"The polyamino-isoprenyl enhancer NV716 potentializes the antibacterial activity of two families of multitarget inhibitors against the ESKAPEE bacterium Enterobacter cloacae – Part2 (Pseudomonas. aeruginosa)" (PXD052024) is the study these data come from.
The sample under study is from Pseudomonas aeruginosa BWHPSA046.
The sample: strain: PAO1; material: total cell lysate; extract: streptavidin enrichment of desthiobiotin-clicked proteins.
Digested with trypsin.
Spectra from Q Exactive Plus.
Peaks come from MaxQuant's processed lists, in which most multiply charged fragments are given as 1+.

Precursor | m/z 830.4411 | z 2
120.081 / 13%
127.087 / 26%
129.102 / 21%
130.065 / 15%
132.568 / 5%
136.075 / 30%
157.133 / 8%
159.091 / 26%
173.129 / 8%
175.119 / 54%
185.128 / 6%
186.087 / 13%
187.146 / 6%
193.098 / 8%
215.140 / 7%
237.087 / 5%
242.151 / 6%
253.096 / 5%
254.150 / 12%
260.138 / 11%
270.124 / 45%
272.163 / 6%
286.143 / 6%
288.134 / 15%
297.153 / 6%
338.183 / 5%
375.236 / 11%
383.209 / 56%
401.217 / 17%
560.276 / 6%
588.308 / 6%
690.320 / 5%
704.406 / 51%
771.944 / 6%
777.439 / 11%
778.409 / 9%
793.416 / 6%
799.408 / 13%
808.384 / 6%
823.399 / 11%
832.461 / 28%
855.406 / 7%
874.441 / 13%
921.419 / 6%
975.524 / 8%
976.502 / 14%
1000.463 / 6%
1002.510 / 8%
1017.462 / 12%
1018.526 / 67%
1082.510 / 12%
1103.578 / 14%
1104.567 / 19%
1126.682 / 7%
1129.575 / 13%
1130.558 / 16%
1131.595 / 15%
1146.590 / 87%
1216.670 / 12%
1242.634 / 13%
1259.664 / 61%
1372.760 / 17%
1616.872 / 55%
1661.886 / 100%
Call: WTLLQEQGTK[Succinyl]TVR - 85%; alternatively anything else - 15%
Precursor mass error: +2.9 ppm; Bonds covered: 7 of 12; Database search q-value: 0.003; Measured neutral mass: 1658.868 Da; Order not fixed by the main ion series: W1-T2, E6-G8, T9-K10, T11-V12
Assignments: [(159.091, "imm(W)"), (175.119, "y1"), (186.087, "internal QG"), (187.146, "internal TL-CO"), (215.140, "internal TL"), (242.151, "internal LQ"), (260.138, "a2"), (270.124, "b2-H2O"), (288.134, "b2"), (375.236, "y3"), (383.209, "b3-H2O"), (401.217, "b3"), (704.406, "y5"), (1018.526, "y8"), (1146.590, "y9"), (1242.634, "y10-NH3"), (1259.664, "y10"), (1372.760, "y11")]